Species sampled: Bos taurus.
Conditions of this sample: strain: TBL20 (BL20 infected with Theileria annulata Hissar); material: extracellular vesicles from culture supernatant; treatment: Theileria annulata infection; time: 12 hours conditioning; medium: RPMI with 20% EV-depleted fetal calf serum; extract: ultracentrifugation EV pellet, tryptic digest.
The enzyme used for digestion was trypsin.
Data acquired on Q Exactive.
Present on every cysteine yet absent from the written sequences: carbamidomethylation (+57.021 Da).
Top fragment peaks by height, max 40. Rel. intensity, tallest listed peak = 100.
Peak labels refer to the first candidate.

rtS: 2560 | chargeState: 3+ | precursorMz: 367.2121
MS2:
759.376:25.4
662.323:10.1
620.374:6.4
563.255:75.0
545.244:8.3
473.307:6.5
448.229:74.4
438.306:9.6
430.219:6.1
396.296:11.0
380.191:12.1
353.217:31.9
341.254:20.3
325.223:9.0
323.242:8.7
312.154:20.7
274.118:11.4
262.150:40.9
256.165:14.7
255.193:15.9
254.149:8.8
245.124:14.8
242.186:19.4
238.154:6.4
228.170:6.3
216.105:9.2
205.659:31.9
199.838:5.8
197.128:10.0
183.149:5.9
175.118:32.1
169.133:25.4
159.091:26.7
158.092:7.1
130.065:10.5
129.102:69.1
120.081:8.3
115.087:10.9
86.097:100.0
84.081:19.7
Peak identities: y1 175.118 | y2 262.150 | y3 448.229 | y4 563.255 | y5 662.323 | y6 759.376 | y6++ 380.191 | b2 242.186 | b3 341.254 | b4 438.306 | y1-NH3 158.092 | y2-NH3 245.124 | y3-H2O 430.219 | y3-NH3++ 216.105 | y4-H2O 545.244 | b3-H2O 323.242 | int VP-CO 169.133 | int VP 197.128 | int KV 228.170 | int WS 274.118 | int PVD 312.154 | int KVP 325.223 | imm. K-NH3 84.081 | imm. L/I 86.097 | imm. W 159.091
Best match: IKVPVDWSR (98%)
Formula: C51H82N14O13 | Theoretical neutral mass: 1098.6186 Da | Bonds covered: 7 of 8 | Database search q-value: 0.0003 | From protein: Lymphocyte cytosolic protein 1 (LCP1, A0A3Q1LSN0) | Residues: 442-450 | Taxon: Bos taurus | Neutral mass: 1098.614 Da